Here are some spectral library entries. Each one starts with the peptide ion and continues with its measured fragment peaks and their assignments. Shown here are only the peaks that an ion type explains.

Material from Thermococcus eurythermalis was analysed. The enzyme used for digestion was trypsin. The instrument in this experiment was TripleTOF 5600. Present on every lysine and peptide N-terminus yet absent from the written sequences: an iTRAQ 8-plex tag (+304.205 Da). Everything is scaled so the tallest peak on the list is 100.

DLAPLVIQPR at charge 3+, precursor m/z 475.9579
158.09 13 y(1)-NH3
175.12 50 y(1)
255.15 28 y(2)-NH3
257.16 15 y(4)++
305.21 14 tag ion
420.24 100 b(1)
505.34 13 a(2)
513.32 27 y(4)
533.32 54 b(2)
576.36 14 a(3)
604.36 39 b(3)
612.38 48 y(5)
725.46 28 y(6)
805.51 15 y(7)-NH3
822.52 39 y(7)
Confidence in the match: confident

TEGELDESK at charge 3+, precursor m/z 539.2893
102.05 13 imm E
187.07 12 int. EG
199.07 6 int. ES-H2O
201.12 5 int. LD-CO
217.08 13 int. ES
229.12 15 int. LD
245.08 14 int. DE
406.25 22 b(1)
451.31 43 y(1)
507.30 5 a(2)
517.29 7 b(2)-H2O
535.30 33 b(2)
574.31 7 b(3)-H2O
592.32 38 b(3)
649.37 7 y(3)-H2O
667.39 15 y(3)
693.37 38 a(4)
703.35 9 b(4)-H2O
721.36 100 b(4)
764.41 4 y(4)-H2O
782.41 22 y(4)
806.45 3 a(5)
834.45 10 b(5)
949.47 25 b(6)
Confidence in the match: confident